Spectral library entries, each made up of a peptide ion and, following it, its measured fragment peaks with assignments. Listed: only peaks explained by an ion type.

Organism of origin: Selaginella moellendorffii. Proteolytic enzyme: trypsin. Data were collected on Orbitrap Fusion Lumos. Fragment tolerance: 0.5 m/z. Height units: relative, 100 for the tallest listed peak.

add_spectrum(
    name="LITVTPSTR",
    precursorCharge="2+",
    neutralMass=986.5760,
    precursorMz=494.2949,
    ions=[(199.2, 5, "a(2)"), (227.3, 6, "b(2)"), (328.3, 3, "b(3)"), (409.4, 6, "b(4)-H2O"), (427.4, 5, "b(4)"), (460.4, 9, "y(4)"), (461.6, 3, "y(4) 13C"), (485.6, 100, "parent-H2O++"), (510.4, 3, "b(5)-H2O"), (528.5, 5, "b(5)"), (561.4, 13, "y(5)"), (562.4, 3, "y(5) 13C"), (660.5, 8, "y(6)"), (661.6, 2, "y(6) 13C"), (743.6, 3, "y(7)-H2O"), (761.6, 44, "y(7)"), (762.5, 18, "y(7) 13C"), (874.6, 5, "y(8)"), (875.6, 2, "y(8) 13C")]
)
Confidence: 90%

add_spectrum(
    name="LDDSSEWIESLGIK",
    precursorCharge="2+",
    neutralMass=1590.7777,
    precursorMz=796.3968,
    ions=[(317.4, 9, "y(3)"), (413.3, 2, "b(4)-H2O"), (500.4, 4, "b(5)-H2O"), (517.5, 32, "y(5)"), (628.6, 4, "y(6)-H2O"), (629.5, 13, "b(6)-H2O"), (646.6, 60, "y(6)"), (647.5, 27, "b(6)"), (648.5, 4, "b(6) 13C"), (682.7, 11, "y(12)++"), (759.7, 65, "y(7)"), (760.7, 18, "y(7) 13C"), (787.7, 13, "parent-H2O++"), (815.6, 10, "b(7)-H2O"), (816.5, 2, "b(7)-H2O 13C"), (833.5, 23, "b(7)"), (834.6, 5, "b(7) 13C"), (928.6, 12, "b(8)-H2O"), (929.7, 4, "b(8)-H2O 13C"), (945.8, 100, "y(8)"), (1047.7, 2, "a(9)"), (1056.8, 3, "y(9)-H2O"), (1057.7, 7, "b(9)-H2O"), (1058.7, 2, "b(9)-H2O 13C"), (1074.9, 41, "y(9)"), (1143.8, 3, "y(10)-H2O"), (1161.9, 32, "y(10)"), (1248.9, 16, "y(11)"), (1249.9, 5, "y(11) 13C"), (1257.8, 9, "b(11)-H2O"), (1258.8, 4, "b(11)-H2O 13C"), (1275.8, 8, "b(11)"), (1276.8, 3, "b(11) 13C"), (1332.9, 6, "b(12)"), (1333.9, 2, "b(12) 13C"), (1364.0, 18, "y(12)"), (1365.0, 8, "y(12) 13C"), (1427.9, 5, "b(13)-H2O"), (1429.0, 3, "b(13)-H2O 13C"), (1445.9, 13, "b(13)"), (1447.0, 5, "b(13) 13C"), (1479.0, 3, "y(13)"), (1480.0, 2, "y(13) 13C")]
)
Confidence: 99%